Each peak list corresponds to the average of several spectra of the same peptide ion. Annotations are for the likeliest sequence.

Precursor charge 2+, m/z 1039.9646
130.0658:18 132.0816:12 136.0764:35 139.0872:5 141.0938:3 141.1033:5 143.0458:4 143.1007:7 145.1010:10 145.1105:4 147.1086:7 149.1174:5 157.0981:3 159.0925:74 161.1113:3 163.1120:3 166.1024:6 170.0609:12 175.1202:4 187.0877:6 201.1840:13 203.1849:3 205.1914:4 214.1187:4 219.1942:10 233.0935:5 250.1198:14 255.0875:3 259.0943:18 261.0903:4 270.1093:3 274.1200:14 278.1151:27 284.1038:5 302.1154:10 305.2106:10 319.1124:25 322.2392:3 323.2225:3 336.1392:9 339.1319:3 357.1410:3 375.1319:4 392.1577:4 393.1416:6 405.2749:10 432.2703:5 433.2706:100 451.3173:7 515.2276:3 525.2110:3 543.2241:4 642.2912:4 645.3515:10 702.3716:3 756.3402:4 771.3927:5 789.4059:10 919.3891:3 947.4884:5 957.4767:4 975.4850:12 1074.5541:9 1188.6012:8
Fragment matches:
y2 336.1392
b1 433.2706
b3 645.3515
b4 702.3716
b5 789.4059
b6 975.4850
b7 1074.5541
b8 1188.6012
b5-18 771.3927
b6-18 957.4767
a1 405.2749
a6 947.4884
int VN 214.1187
int NY-28 250.1198
int PDG 270.1093
int SW 274.1200
int NY 278.1151
int DW 302.1154
int PDGS 357.1410
int NYN 392.1577
int NYD 393.1416
int PDGSW 543.2241
int PDGSWV 642.2912
imm Y 136.0764
imm W 159.0925
intact tag 305.2106
Sequences that fit:
1. [iTRAQ8plex]-QPDGSWVNYNYDWM | 99%
Modified residues: an iTRAQ 8-plex tag on the N-terminus
Calculated monoisotopic mass: 2077.9147 Da
Matched intensity: 62%
Source protein: Glycerophosphodiester phosphodiesterase, periplasmic (glpQ, P09394)
Species: Escherichia coli
Residues whose order the peaks leave open: P2-D3, Y9-D12, W13-M14

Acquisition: The biological source of the sample is Escherichia coli. MS/MS fragmentation: HCD.